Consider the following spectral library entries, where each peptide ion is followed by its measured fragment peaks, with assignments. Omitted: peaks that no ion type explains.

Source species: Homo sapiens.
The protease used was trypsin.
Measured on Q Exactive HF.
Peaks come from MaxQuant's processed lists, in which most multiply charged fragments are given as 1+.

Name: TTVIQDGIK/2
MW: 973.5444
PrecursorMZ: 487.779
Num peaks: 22
147.112 52 y1
171.113 11 int GI
173.128 31 int TV-CO
175.107 50 a2
185.092 43 b2-H2O
201.123 28 int TV
203.102 43 b2
242.150 18 int IQ
244.093 13 int QD
260.196 59 y2
284.160 26 b3-H2O
286.141 13 int DGI
301.114 11 int QDG
317.218 42 y3
414.198 17 int IQDG
432.243 37 y4
542.293 13 y5-H2O
543.277 24 y5-NH3
560.303 44 y5
673.387 100 y6
772.455 90 y7
873.502 9 y8
Certainty: firm, 99%

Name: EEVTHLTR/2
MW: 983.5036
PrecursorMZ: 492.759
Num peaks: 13
158.093 20 y1-NH3
175.119 100 y1
231.096 28 a2
241.081 20 b2-H2O
259.092 35 b2
263.656 27 y4^2+
276.164 27 y2
352.197 17 int THL
389.249 39 y3
483.752 23 precursor-H2O^2+
526.308 37 y4
627.360 71 y5
726.421 34 y6
Certainty: firm, 99%

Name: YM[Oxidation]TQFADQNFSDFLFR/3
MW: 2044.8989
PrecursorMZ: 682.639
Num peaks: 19
175.119 38 y1
305.159 9 y2-NH3
311.104 26 b2
322.187 19 y2
350.134 14 int FSD
376.188 17 int DFL
394.138 13 b3-H2O
412.157 10 b3
435.272 15 y3
522.202 12 b4-H2O
540.210 21 b4
582.341 95 y4
687.278 23 b5
697.357 34 y5
758.329 15 b6
784.390 100 y6
931.469 27 y7
1028.495 11 y8-NH3
1045.498 23 y8
Certainty: firm, 99%